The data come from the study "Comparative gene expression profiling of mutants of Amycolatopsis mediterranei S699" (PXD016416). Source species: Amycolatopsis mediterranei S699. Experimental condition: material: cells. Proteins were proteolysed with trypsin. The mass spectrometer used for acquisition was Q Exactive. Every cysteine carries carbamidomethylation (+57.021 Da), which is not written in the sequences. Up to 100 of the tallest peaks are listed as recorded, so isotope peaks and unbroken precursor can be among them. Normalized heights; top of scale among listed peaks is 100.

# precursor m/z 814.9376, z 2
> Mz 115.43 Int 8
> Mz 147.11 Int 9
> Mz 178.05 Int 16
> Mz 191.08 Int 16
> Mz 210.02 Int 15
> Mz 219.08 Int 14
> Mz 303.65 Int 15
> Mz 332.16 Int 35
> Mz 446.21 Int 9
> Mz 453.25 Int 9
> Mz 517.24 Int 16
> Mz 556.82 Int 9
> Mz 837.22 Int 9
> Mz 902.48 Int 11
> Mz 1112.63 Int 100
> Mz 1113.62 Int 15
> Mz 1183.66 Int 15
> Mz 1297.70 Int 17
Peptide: M[Oxidation]ALNAPIQGSAADIIK (0.90)
PTMs: oxidation on M1
Matched intensity: 81%
Cleavages seen: 6 of 15
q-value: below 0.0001
Protein: DNA polymerase I (polA, A0A9R0P256)
Position in protein: 826-841
Taxon: Amycolatopsis mediterranei
Order not shown by the fragments: M1-A2, P6-I7, Q8-I15
Fragment ions:
1112.63,y11
332.16,b3
1297.70,y13
191.08,a2
517.24,b5
1183.66,y12
1113.62,y11 13C
219.08,b2
902.48,y9
556.82,y11++
446.21,b4
147.11,y1
453.25,b5-CH4SO